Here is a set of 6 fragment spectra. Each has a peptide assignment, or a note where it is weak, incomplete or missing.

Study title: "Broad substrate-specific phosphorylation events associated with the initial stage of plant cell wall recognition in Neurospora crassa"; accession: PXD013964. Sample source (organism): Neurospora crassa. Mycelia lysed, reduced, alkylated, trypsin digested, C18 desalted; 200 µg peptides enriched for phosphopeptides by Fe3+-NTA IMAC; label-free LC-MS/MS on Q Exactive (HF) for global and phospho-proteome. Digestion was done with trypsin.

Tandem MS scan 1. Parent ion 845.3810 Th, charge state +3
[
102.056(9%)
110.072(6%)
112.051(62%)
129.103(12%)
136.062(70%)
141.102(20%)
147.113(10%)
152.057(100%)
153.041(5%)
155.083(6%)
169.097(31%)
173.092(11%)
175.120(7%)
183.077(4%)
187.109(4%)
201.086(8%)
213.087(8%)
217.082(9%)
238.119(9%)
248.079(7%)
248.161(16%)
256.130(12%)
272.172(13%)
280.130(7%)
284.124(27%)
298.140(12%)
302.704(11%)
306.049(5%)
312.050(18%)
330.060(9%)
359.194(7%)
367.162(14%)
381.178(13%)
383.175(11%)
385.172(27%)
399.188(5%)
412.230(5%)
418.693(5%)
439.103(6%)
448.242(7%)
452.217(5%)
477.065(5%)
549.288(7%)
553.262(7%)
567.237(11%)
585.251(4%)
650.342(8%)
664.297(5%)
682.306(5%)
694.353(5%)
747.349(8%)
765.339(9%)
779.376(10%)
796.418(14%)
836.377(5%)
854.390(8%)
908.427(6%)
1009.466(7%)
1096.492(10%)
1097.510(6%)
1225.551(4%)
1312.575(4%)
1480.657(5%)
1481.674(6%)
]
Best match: (pyro)-QATTAPEPEPADLC(cam)RTQQT(ph)QTK
Confidence: 0.55
Alternatives: (pyro)-QATTAPEPEPADLC(cam)RT(ph)QQTQTK - 0.30
The fragments leave the site open.
Organism: Neurospora crassa
Labelled peaks (best match):
[
102.056(9%) (imm(E))
110.072(6%) (n/a)
112.051(62%) (n/a)
129.103(12%) (y1-H2O)
136.062(70%) (n/a)
141.102(20%) (n/a)
147.113(10%) (y1)
152.057(100%) (n/a)
153.041(5%) (n/a)
155.083(6%) (a2)
169.097(31%) (n/a)
173.092(11%) (n/a)
175.120(7%) (n/a)
183.077(4%) (b2)
187.109(4%) (n/a)
201.086(8%) (n/a)
213.087(8%) (n/a)
217.082(9%) (n/a)
238.119(9%) (n/a)
248.079(7%) (n/a)
248.161(16%) (y2)
256.130(12%) (a3)
272.172(13%) (n/a)
280.130(7%) (n/a)
284.124(27%) (b3)
298.140(12%) (n/a)
302.704(11%) (n/a)
306.049(5%) (n/a)
312.050(18%) (n/a)
330.060(9%) (n/a)
359.194(7%) (y3-NH3)
367.162(14%) (b4-H2O)
381.178(13%) (n/a)
383.175(11%) (n/a)
385.172(27%) (b4)
399.188(5%) (n/a)
412.230(5%) (n/a)
418.693(5%) (n/a)
439.103(6%) (n/a)
448.242(7%) (n/a)
452.217(5%) (n/a)
477.065(5%) (n/a)
549.288(7%) (n/a)
553.262(7%) (b6)
567.237(11%) (n/a)
585.251(4%) (n/a)
650.342(8%) (n/a)
664.297(5%) (b7-H2O)
682.306(5%) (b7)
694.353(5%) (n/a)
747.349(8%) (n/a)
765.339(9%) (y12²⁺)
779.376(10%) (n/a)
796.418(14%) (n/a)
836.377(5%) (n/a)
854.390(8%) (n/a)
908.427(6%) (n/a)
1009.466(7%) (n/a)
1096.492(10%) (n/a)
1097.510(6%) (n/a)
1225.551(4%) (n/a)
1312.575(4%) (n/a)
1480.657(5%) (n/a)
1481.674(6%) (n/a)
]

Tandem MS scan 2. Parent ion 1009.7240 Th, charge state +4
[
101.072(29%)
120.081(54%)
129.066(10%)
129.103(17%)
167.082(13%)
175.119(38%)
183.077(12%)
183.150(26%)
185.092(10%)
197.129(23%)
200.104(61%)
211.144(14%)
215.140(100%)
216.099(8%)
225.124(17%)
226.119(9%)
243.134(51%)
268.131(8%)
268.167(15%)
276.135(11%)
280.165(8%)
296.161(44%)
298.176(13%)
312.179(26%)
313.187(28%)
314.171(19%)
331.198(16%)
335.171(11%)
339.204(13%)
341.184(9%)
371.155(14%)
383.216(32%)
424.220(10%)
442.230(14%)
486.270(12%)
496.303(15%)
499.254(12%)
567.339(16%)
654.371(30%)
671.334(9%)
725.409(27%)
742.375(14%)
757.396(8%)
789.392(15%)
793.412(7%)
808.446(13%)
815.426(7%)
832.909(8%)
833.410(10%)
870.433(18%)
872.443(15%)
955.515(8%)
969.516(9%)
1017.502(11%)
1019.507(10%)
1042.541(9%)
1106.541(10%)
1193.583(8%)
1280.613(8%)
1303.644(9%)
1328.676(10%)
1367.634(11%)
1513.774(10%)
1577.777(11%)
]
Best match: EIAQPTGDKTAAQFSVS(ph)PSTFQSPISSSSFM(ox)ASALAHR
Confidence: 0.40
Alternatives: EIAQPTGDKT(ph)AAQFSVSPSTFQSPISSSSFM(ox)ASALAHR - 0.15; EIAQPTGDKTAAQFS(ph)VSPSTFQSPISSSSFM(ox)ASALAHR - 0.15; EIAQPT(ph)GDKTAAQFSVSPSTFQSPISSSSFM(ox)ASALAHR - 0.10
The fragments leave the site open.
Labelled peaks (best match):
[
101.072(29%) (imm(Q))
120.081(54%) (imm(F))
129.066(10%) (n/a)
129.103(17%) (n/a)
167.082(13%) (PS-H2O internal)
175.119(38%) (y1)
183.077(12%) (n/a)
183.150(26%) (PI-CO internal)
185.092(10%) (PS internal)
197.129(23%) (n/a)
200.104(61%) (AQ internal)
211.144(14%) (PI internal)
215.140(100%) (a2)
216.099(8%) (QS internal)
225.124(17%) (b2-H2O)
226.119(9%) (QP internal)
243.134(51%) (b2)
268.131(8%) (n/a)
268.167(15%) (n/a)
276.135(11%) (QF internal)
280.165(8%) (SPI-H2O internal)
296.161(44%) (b3-H2O)
298.176(13%) (SPI internal)
312.179(26%) (y2)
313.187(28%) (IAQ internal)
314.171(19%) (b3)
331.198(16%) (n/a)
335.171(11%) (n/a)
339.204(13%) (n/a)
341.184(9%) (n/a)
371.155(14%) (PTGD internal)
383.216(32%) (y3)
424.220(10%) (b4-H2O)
442.230(14%) (b4)
486.270(12%) (n/a)
496.303(15%) (y4)
499.254(12%) (PTGDK internal)
567.339(16%) (y5)
654.371(30%) (y6)
671.334(9%) (n/a)
725.409(27%) (y7)
742.375(14%) (n/a)
757.396(8%) (y15-CH4SO²⁺)
789.392(15%) (y15²⁺)
793.412(7%) (n/a)
808.446(13%) (y8-CH4SO)
815.426(7%) (n/a)
832.909(8%) (y16²⁺)
833.410(10%) (y16²⁺ isotope)
870.433(18%) (n/a)
872.443(15%) (y8)
955.515(8%) (y9-CH4SO)
969.516(9%) (n/a)
1017.502(11%) (n/a)
1019.507(10%) (y9)
1042.541(9%) (y10-CH4SO)
1106.541(10%) (y10)
1193.583(8%) (y11)
1280.613(8%) (y12)
1303.644(9%) (y13-CH4SO)
1328.676(10%) (n/a)
1367.634(11%) (y13)
1513.774(10%) (y15-CH4SO)
1577.777(11%) (y15)
]

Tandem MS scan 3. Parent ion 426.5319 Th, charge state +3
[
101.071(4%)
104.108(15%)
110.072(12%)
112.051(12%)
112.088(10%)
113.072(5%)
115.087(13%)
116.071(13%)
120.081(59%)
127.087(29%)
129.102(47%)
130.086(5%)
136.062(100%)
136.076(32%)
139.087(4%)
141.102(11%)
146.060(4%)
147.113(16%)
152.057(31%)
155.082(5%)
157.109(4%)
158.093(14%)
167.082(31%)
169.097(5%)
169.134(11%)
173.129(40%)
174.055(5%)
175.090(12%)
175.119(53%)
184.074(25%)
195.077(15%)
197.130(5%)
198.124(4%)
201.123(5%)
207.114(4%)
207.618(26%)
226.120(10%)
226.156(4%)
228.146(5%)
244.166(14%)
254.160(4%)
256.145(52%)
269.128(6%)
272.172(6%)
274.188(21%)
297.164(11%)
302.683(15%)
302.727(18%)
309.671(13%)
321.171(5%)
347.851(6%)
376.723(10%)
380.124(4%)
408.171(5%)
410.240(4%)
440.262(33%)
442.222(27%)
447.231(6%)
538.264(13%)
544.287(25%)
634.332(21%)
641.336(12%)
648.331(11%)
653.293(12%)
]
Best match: RAMT(ph)PPPSGQR
Confidence: 0.90
Alternatives: none in contention
Molecular formula: C49H85N18O18PS; Calculated monoisotopic mass: 1276.5748 Da; Matched intensity: 16%; Bonds covered: 5 of 10; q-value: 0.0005; Organism: Neurospora crassa
Labelled peaks:
[
101.071(4%) (imm(Q))
104.108(15%) (n/a)
110.072(12%) (n/a)
112.051(12%) (n/a)
112.088(10%) (imm(R-NH3))
113.072(5%) (n/a)
115.087(13%) (n/a)
116.071(13%) (n/a)
120.081(59%) (n/a)
127.087(29%) (n/a)
129.102(47%) (n/a)
130.086(5%) (n/a)
136.062(100%) (n/a)
136.076(32%) (n/a)
139.087(4%) (n/a)
141.102(11%) (n/a)
146.060(4%) (n/a)
147.113(16%) (n/a)
152.057(31%) (n/a)
155.082(5%) (n/a)
157.109(4%) (y1-H2O)
158.093(14%) (y1-NH3)
167.082(31%) (n/a)
169.097(5%) (n/a)
169.134(11%) (n/a)
173.129(40%) (n/a)
174.055(5%) (n/a)
175.090(12%) (n/a)
175.119(53%) (y1)
184.074(25%) (n/a)
195.077(15%) (n/a)
197.130(5%) (n/a)
198.124(4%) (n/a)
201.123(5%) (n/a)
207.114(4%) (n/a)
207.618(26%) (n/a)
226.120(10%) (n/a)
226.156(4%) (n/a)
228.146(5%) (b2)
244.166(14%) (n/a)
254.160(4%) (n/a)
256.145(52%) (n/a)
269.128(6%) (n/a)
272.172(6%) (n/a)
274.188(21%) (n/a)
297.164(11%) (n/a)
302.683(15%) (n/a)
302.727(18%) (n/a)
309.671(13%) (n/a)
321.171(5%) (y6²⁺)
347.851(6%) (n/a)
376.723(10%) (n/a)
380.124(4%) (n/a)
408.171(5%) (n/a)
410.240(4%) (n/a)
440.262(33%) (n/a)
442.222(27%) (b4-H3PO4)
447.231(6%) (y4)
538.264(13%) (n/a)
544.287(25%) (y5)
634.332(21%) (n/a)
641.336(12%) (y6)
648.331(11%) (n/a)
653.293(12%) (n/a)
]

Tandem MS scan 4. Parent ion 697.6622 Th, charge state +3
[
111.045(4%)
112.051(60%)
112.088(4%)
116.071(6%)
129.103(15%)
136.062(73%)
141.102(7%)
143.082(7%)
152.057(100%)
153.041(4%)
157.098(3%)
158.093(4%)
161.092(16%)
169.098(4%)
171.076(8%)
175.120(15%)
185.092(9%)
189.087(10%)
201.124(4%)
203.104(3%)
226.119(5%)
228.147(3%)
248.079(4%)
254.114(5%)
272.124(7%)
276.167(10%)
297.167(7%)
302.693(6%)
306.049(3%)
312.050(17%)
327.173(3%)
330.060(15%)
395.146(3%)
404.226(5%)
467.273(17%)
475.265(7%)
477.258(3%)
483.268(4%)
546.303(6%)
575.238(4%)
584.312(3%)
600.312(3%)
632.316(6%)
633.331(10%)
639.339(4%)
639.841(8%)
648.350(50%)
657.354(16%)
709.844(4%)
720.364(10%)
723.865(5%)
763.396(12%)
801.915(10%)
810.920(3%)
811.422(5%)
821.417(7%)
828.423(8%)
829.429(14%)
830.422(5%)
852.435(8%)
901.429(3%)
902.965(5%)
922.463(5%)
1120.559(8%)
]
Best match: TSTTGVSRT(ph)PTTTSSAASAAR
Confidence: 0.65
Alternatives: TSTTGVS(ph)RTPTTTSSAASAAR - 0.25
The fragments leave the site open.
Organism: Neurospora crassa
Labelled peaks (best match):
[
111.045(4%) (n/a)
112.051(60%) (n/a)
112.088(4%) (imm(R-NH3))
116.071(6%) (n/a)
129.103(15%) (n/a)
136.062(73%) (n/a)
141.102(7%) (n/a)
143.082(7%) (n/a)
152.057(100%) (n/a)
153.041(4%) (n/a)
157.098(3%) (n/a)
158.093(4%) (y1-NH3)
161.092(16%) (a2)
169.098(4%) (n/a)
171.076(8%) (b2-H2O)
175.120(15%) (y1)
185.092(9%) (n/a)
189.087(10%) (b2)
201.124(4%) (n/a)
203.104(3%) (n/a)
226.119(5%) (n/a)
228.147(3%) (y2-H2O)
248.079(4%) (n/a)
254.114(5%) (n/a)
272.124(7%) (b3-H2O)
276.167(10%) (n/a)
297.167(7%) (n/a)
302.693(6%) (n/a)
306.049(3%) (n/a)
312.050(17%) (n/a)
327.173(3%) (n/a)
330.060(15%) (n/a)
395.146(3%) (n/a)
404.226(5%) (y4)
467.273(17%) (n/a)
475.265(7%) (y5)
477.258(3%) (n/a)
483.268(4%) (n/a)
546.303(6%) (y6)
575.238(4%) (n/a)
584.312(3%) (n/a)
600.312(3%) (n/a)
632.316(6%) (n/a)
633.331(10%) (y7)
639.339(4%) (n/a)
639.841(8%) (n/a)
648.350(50%) (n/a)
657.354(16%) (n/a)
709.844(4%) (n/a)
720.364(10%) (y8)
723.865(5%) (y15-H3PO4²⁺)
763.396(12%) (n/a)
801.915(10%) (y17-H3PO4²⁺)
810.920(3%) (n/a)
811.422(5%) (n/a)
821.417(7%) (y9)
828.423(8%) (n/a)
829.429(14%) (n/a)
830.422(5%) (n/a)
852.435(8%) (y18-H3PO4²⁺)
901.429(3%) (y18²⁺)
902.965(5%) (y19-H3PO4²⁺)
922.463(5%) (y10)
1120.559(8%) (y12)
]

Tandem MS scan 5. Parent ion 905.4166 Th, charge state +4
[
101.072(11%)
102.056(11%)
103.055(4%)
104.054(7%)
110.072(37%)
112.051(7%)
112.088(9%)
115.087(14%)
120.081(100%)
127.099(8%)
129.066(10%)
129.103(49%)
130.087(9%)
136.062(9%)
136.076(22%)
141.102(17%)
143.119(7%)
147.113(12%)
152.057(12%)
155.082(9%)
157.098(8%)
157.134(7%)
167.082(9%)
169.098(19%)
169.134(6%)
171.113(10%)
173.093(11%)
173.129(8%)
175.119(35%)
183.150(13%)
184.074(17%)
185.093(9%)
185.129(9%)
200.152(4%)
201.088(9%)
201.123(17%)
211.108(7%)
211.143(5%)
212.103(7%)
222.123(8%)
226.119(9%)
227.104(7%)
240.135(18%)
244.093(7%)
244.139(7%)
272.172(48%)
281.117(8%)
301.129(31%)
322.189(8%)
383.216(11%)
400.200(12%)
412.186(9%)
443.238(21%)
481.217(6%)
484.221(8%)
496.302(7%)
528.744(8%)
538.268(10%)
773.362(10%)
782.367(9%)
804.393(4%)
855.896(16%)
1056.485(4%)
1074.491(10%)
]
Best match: YHVSSTGPSSALESPANEVGASHFGMDHIITS(ph)PR
Confidence: 0.50
Alternatives: none in contention
Labelled peaks:
[
101.072(11%) (n/a)
102.056(11%) (imm(E))
103.055(4%) (n/a)
104.054(7%) (imm(M))
110.072(37%) (imm(H))
112.051(7%) (n/a)
112.088(9%) (imm(R-NH3))
115.087(14%) (n/a)
120.081(100%) (imm(F))
127.099(8%) (n/a)
129.066(10%) (n/a)
129.103(49%) (n/a)
130.087(9%) (n/a)
136.062(9%) (n/a)
136.076(22%) (imm(Y))
141.102(17%) (n/a)
143.119(7%) (n/a)
147.113(12%) (n/a)
152.057(12%) (n/a)
155.082(9%) (n/a)
157.098(8%) (n/a)
157.134(7%) (n/a)
167.082(9%) (n/a)
169.098(19%) (n/a)
169.134(6%) (n/a)
171.113(10%) (n/a)
173.093(11%) (n/a)
173.129(8%) (n/a)
175.119(35%) (y1)
183.150(13%) (n/a)
184.074(17%) (n/a)
185.093(9%) (n/a)
185.129(9%) (n/a)
200.152(4%) (n/a)
201.088(9%) (n/a)
201.123(17%) (n/a)
211.108(7%) (n/a)
211.143(5%) (n/a)
212.103(7%) (n/a)
222.123(8%) (n/a)
226.119(9%) (n/a)
227.104(7%) (n/a)
240.135(18%) (n/a)
244.093(7%) (n/a)
244.139(7%) (n/a)
272.172(48%) (y2)
281.117(8%) (n/a)
301.129(31%) (b2)
322.189(8%) (n/a)
383.216(11%) (n/a)
400.200(12%) (b3)
412.186(9%) (PANE internal)
443.238(21%) (n/a)
481.217(6%) (n/a)
484.221(8%) (n/a)
496.302(7%) (n/a)
528.744(8%) (b11-H2O²⁺)
538.268(10%) (n/a)
773.362(10%) (n/a)
782.367(9%) (n/a)
804.393(4%) (y15-H3PO4²⁺)
855.896(16%) (n/a)
1056.485(4%) (b11-H2O)
1074.491(10%) (b11)
]

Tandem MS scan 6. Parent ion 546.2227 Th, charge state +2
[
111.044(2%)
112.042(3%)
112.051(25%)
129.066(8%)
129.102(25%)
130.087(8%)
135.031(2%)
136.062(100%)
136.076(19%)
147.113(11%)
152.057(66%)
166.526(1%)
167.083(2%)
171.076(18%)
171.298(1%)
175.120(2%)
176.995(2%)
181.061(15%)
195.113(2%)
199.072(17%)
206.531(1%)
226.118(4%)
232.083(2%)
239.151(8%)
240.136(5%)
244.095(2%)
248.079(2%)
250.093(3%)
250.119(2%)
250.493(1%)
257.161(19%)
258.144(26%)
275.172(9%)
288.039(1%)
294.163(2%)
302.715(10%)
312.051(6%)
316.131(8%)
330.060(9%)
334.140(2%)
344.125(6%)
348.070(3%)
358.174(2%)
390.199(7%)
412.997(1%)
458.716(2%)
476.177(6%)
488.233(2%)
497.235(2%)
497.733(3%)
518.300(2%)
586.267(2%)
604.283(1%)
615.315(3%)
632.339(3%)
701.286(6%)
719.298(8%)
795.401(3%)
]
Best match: (ac)-S(ph)SYNKDQK
Confidence: 0.55
Alternatives: (ac)-SS(ph)YNKDQK - 0.45
The fragments leave the site open.
Organism: Neurospora crassa
Labelled peaks (best match):
[
111.044(2%) (n/a)
112.042(3%) (n/a)
112.051(25%) (n/a)
129.066(8%) (n/a)
129.102(25%) (y1-H2O)
130.087(8%) (y1-NH3)
135.031(2%) (n/a)
136.062(100%) (n/a)
136.076(19%) (imm(Y))
147.113(11%) (y1)
152.057(66%) (n/a)
166.526(1%) (n/a)
167.083(2%) (n/a)
171.076(18%) (n/a)
171.298(1%) (n/a)
175.120(2%) (n/a)
176.995(2%) (n/a)
181.061(15%) (n/a)
195.113(2%) (n/a)
199.072(17%) (b2-H3PO4)
206.531(1%) (n/a)
226.118(4%) (n/a)
232.083(2%) (n/a)
239.151(8%) (n/a)
240.136(5%) (n/a)
244.095(2%) (n/a)
248.079(2%) (n/a)
250.093(3%) (n/a)
250.119(2%) (n/a)
250.493(1%) (n/a)
257.161(19%) (y2-H2O)
258.144(26%) (y2-NH3)
275.172(9%) (y2)
288.039(1%) (n/a)
294.163(2%) (n/a)
302.715(10%) (n/a)
312.051(6%) (n/a)
316.131(8%) (n/a)
330.060(9%) (n/a)
334.140(2%) (n/a)
344.125(6%) (n/a)
348.070(3%) (n/a)
358.174(2%) (NKD internal)
390.199(7%) (y3)
412.997(1%) (n/a)
458.716(2%) (n/a)
476.177(6%) (b4-H3PO4)
488.233(2%) (n/a)
497.235(2%) (prec-H3PO4²⁺)
497.733(3%) (n/a)
518.300(2%) (y4)
586.267(2%) (n/a)
604.283(1%) (n/a)
615.315(3%) (y5-NH3)
632.339(3%) (y5)
701.286(6%) (n/a)
719.298(8%) (b6-H3PO4)
795.401(3%) (y6)
]